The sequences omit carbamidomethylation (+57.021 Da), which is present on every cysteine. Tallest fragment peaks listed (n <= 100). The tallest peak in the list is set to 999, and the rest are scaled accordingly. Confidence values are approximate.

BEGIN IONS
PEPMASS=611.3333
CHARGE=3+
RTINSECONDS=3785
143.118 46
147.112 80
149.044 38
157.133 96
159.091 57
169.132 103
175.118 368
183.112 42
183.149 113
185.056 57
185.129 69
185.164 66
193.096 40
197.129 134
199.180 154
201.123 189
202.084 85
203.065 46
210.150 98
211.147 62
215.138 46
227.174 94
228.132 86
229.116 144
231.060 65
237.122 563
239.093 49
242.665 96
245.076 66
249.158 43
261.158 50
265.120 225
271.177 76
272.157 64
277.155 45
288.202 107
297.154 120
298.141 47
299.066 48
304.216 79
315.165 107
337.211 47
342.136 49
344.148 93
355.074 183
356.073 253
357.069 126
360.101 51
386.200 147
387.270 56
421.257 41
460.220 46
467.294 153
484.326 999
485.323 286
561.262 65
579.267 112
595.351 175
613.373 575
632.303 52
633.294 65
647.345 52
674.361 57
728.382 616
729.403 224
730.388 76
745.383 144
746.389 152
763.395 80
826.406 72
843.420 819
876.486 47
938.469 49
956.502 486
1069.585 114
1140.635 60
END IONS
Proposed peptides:
  TYINSLAILDDEPVIR (99%)
Molecular formula: C82H134N20O27
Theoretical neutral mass: 1830.9727 Da
Bonds covered: 12 of 15
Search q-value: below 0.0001
Protein match: Protein-glutamine gamma-glutamyltransferase 4 (TGM4, P49221)
Protein positions: 547-562
Fragment annotation: 157.133 is int. LA-CO, 169.132 is int. PV-CO, 175.118 is y1, 183.112 is int. SL-H2O, 185.129 is int. LA, 197.129 is int. PV, 199.180 is int. IL-CO, 201.123 is int. SL, 203.065 is int. DD-CO, 227.174 is int. IL, 228.132 is int. IN, 229.116 is int. LD, 231.060 is int. DD, 237.122 is a2, 242.665 is y4^2, 245.076 is int. DE, 249.158 is int. YI-CO, 265.120 is b2, 271.177 is y2-NH3, 272.157 is int. SLA, 277.155 is int. YI, 288.202 is y2, 297.154 is int. INS-H2O, 315.165 is int. INS, 360.101 is int. DDE, 386.200 is int. NSLA, 387.270 is y3, 467.294 is y4-NH3, 484.326 is y4, 561.262 is b5-H2O, 579.267 is b5, 595.351 is y5-H2O, 613.373 is y5, 674.361 is b6-H2O, 728.382 is y6, 745.383 is b7-H2O, 763.395 is b7, 826.406 is y7-NH3, 843.420 is y7, 876.486 is b8, 956.502 is y8, 1069.585 is y9, 1140.635 is y10

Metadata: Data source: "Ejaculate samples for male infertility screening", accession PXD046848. In terms of species, the sample is from Homo sapiens. Sample conditions: material: spermatozoa; clinical group: healthy normozoospermic fertile. Proteins were digested with trypsin. MS used: Q Exactive HF.